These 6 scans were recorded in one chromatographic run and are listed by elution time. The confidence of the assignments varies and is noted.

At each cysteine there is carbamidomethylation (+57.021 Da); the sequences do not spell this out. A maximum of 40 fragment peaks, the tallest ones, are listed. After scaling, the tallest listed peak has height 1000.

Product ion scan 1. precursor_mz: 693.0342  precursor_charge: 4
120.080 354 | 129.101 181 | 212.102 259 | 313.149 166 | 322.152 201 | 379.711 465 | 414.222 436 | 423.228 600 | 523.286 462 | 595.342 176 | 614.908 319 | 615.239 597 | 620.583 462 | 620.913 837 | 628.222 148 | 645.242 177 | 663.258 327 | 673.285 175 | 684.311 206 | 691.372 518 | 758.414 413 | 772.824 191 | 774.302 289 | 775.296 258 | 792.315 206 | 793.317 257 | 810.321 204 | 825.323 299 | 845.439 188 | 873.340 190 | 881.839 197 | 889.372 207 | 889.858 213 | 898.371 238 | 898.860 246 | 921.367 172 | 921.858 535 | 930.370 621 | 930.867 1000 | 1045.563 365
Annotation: {"y16++ isotope": 930.867, "y16+++ isotope": 620.913, "y16++": 930.370, "y16-NH3++": 921.858, "y16+++": 620.583, "imm F": 120.080, "b7+": 663.258, "y13++": 774.302, "b8-H2O+ isotope": 793.317, "y16-CH4SO++": 898.371, "y7+": 889.372, "b8-H2O+": 792.315, "b8+": 810.321, "y2+": 322.152, "y15++": 881.839, "y15-NH3++": 873.340, "b7-H2O+": 645.242, "y16-H2O++": 921.367, "int(PNT)": 313.149}
Interpretation: SSSASNEFVPNTSDNNNNSN[+0.9840]NHNM[+15.9949]R isolated at M+1
Match confidence: outside chance
Close rivals: SSSASNEFVPN[+0.9840]TSDNNNNSNNHN[+0.9840]M[+15.9949]R [outside chance]; SSSASNEFVPN[+0.9840]TSDNNNNSN[+0.9840]NHNM[+15.9949]R [outside chance]

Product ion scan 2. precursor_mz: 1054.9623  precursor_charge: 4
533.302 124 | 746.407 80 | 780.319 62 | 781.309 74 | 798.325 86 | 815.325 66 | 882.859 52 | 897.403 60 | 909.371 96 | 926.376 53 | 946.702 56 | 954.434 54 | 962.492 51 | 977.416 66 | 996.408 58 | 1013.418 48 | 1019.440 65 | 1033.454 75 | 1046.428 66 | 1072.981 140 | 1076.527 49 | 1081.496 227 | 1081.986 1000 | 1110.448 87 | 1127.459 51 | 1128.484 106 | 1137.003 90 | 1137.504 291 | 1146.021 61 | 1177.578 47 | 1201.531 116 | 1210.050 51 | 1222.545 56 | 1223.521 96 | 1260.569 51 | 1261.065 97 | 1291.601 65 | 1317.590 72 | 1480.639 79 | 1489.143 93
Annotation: {"y20++": 1081.986, "y21-NH3++": 1137.504, "y20-H2O++": 1072.981, "y5+": 533.302, "y22-NH3++": 1201.531, "y23++ isotope": 1261.065, "b8-NH3+": 909.371, "b11-NH3+": 1223.521, "y28++": 1489.143, "y21-H2O++": 1137.003, "b10-NH3+": 1110.448, "b7+": 798.325, "y7+": 746.407, "y28-NH3++": 1480.639, "y19++": 1033.454, "b7-NH3+": 781.309, "y24++": 1317.590, "y12+": 1291.601, "b7-H2O+": 780.319, "y21++": 1146.021, "y16++": 897.403, "b9-NH3+": 996.408, "b11-H2O+": 1222.545, "y17++": 954.434, "y9+": 962.492, "b10+": 1127.459, "y22++": 1210.050, "y23++": 1260.569, "y10+": 1076.527, "b9+": 1013.418, "y11+": 1177.578}
Interpretation: QPTDQNNQSNLN[+0.9840]GGNNTQQPGTNSHYN[+0.9840]NTNTDNVSGLTR
Match confidence: outside chance
Close rivals: QPTDQNNQSNLN[+0.9840]GGNNTQQPGTNSHYNN[+0.9840]TNTDNVSGLTR [outside chance]; QPTDQNNQSNLN[+0.9840]GGNNTQQPGTN[+0.9840]SHYNNTNTDNVSGLTR [outside chance]; QPTDQNNQSNLNGGN[+0.9840]NTQQPGTNSHYN[+0.9840]NTNTDNVSGLTR [outside chance]

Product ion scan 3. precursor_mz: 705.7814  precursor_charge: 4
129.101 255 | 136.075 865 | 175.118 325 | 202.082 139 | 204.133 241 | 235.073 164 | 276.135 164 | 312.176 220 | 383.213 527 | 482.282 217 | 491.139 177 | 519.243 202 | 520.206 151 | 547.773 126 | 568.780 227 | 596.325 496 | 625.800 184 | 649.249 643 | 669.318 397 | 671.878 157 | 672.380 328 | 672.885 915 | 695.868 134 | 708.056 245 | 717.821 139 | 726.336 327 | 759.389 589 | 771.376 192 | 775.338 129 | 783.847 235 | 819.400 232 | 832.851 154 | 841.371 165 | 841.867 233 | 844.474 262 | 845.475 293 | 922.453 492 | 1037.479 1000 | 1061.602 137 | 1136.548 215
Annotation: {"y8+": 1037.479, "imm Y": 136.075, "b5+": 649.249, "y6+": 759.389, "y3+": 383.213, "y5+": 596.325, "y7+": 922.453, "y11++": 669.318, "y12++": 726.336, "y1+": 175.118, "y13++": 783.847, "y14++ isotope": 841.867, "y9++": 568.780, "y2+": 312.176, "y4+": 482.282, "y9+": 1136.548, "y8++": 519.243, "y10++": 625.800, "int(YD[-18.0106]DD)": 491.139, "y14++": 841.371, "b2+": 276.135, "y14-NH3++": 832.851, "b4+": 520.206, "int(NS)": 202.082, "y12-NH3++": 717.821, "y13-NH3++": 775.338}
Interpretation: M[+15.9949]KDEEYD[-18.0106]DDDDNSNVDYYNVAHR
Match confidence: outside chance
Close rivals: M[+15.9949]KDEEYDD[-18.0106]DDDNSNVDYYNVAHR [outside chance]; M[+15.9949]KDEEYDDD[-18.0106]DDNSNVDYYNVAHR [outside chance]; M[+15.9949]KDEEYDDDD[-18.0106]DNSNVDYYNVAHR [outside chance]
From protein: Transcription regulatory protein SNF2 (SNF2, P22082)

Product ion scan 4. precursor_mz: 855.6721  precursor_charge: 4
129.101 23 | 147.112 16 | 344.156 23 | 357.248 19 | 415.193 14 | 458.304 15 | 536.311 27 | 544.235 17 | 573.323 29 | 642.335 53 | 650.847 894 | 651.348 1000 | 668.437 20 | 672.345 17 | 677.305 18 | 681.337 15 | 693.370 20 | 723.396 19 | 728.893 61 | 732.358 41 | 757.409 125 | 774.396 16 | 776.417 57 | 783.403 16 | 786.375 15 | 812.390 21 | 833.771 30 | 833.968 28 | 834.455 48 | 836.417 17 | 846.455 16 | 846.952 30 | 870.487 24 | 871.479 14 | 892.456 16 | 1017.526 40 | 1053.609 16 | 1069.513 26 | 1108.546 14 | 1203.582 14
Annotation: {"y7+": 757.409, "b14++": 728.893, "y6-H2O+": 642.335, "b16++": 834.455, "y9+": 1017.526, "y5+": 573.323, "y8+": 870.487, "y1-H2O+": 129.101, "b13++": 693.370, "y1+": 147.112, "y13++": 681.337, "b22++": 1108.546, "y11+": 1203.582}
Interpretation: LPGKVNTKEEFAAAPNDTSSGTN[+0.9840]AM[+15.9949]LPSPESLK isolated at M+1
Match confidence: favoured
Close rivals: LPGKVNTKEEFAAAPN[+0.9840]DTSSGTN[+0.9840]AM[+15.9949]LPSPESLK [outside chance]; LPGKVNTKEEFAAAPN[+0.9840]DTSSGTNAM[+15.9949]LPSPESLK isolated at M+1 [outside chance]
From protein: SWI/SNF chromatin-remodeling complex subunit SNF5 (SNF5, P18480)

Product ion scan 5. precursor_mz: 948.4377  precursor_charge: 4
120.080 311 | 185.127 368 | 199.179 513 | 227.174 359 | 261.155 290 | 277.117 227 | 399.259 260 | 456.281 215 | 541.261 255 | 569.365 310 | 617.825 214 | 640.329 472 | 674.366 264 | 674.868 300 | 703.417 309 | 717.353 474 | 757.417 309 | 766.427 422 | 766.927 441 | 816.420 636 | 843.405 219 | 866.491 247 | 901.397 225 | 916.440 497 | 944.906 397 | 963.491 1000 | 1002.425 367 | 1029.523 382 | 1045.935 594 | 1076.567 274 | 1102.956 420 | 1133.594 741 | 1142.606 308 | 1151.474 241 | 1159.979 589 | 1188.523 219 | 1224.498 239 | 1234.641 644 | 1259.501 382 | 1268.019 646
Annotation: {"y23++": 1268.019, "y19++": 1045.935, "y21++": 1159.979, "a2+": 199.179, "int(PLSNEV)": 640.329, "y20++": 1102.956, "y17++": 944.906, "y23-NH3++": 1259.501, "y18++": 1002.425, "b2+": 227.174, "imm F": 120.080, "b10+": 1142.606, "y2+": 261.155, "int(PLSNE)": 541.261, "b8+": 866.491, "y21-NH3++": 1151.474, "y22++": 1224.498, "int(FE)": 277.117, "y16++": 901.397, "y32+++": 1188.523, "y7+": 843.405}
Interpretation: ILPLSNEVFEISENNSDSNSN[+0.9840]NNGNKDSSFNFNK isolated at M+1
Match confidence: probable
Formula: C159H241N45O63; From protein: SWI/SNF chromatin-remodeling complex subunit SWI1 (SWI1, P09547)

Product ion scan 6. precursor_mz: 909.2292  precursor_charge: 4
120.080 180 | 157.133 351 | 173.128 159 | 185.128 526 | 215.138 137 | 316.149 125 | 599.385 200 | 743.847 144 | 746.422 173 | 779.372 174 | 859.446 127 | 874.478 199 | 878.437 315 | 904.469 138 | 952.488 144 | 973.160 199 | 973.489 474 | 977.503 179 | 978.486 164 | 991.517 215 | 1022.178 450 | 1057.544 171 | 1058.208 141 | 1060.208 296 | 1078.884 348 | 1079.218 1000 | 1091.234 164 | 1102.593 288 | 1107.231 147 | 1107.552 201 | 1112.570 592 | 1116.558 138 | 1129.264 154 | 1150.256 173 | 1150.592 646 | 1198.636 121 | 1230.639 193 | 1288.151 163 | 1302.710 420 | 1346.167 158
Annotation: {"y29+++ isotope": 1079.218, "y31+++ isotope": 1150.592, "y30+++": 1112.570, "b2+": 185.128, "y26+++ isotope": 973.489, "y27+++": 1022.178, "a2+": 157.133, "y29+++": 1078.884, "y5+": 599.385, "y26+++": 973.160, "y22++": 1230.639, "imm F": 120.080, "y6+": 746.422, "y31+++": 1150.256, "y23++": 1288.151, "precursor-H2O++++": 904.469, "int(VTD)": 316.149, "y22-CH4SO++": 1198.636}
Interpretation: ALLTGLFVQDN[+0.9840]VNKDAVTDRLASVETDM[+15.9949]PLTLR isolated at M+1
Match confidence: favoured

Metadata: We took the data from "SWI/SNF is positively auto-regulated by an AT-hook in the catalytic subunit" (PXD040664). The sample derives from Saccharomyces cerevisiae. Recorded for this sample: material: purified SWI/SNF complex bound to nucleosomes; treatment: BS3 crosslinking; dose: 115 uM BS3; time: 2 h crosslinking. The peptides result from digestion with trypsin. Measured on LTQ Orbitrap Elite (HCD).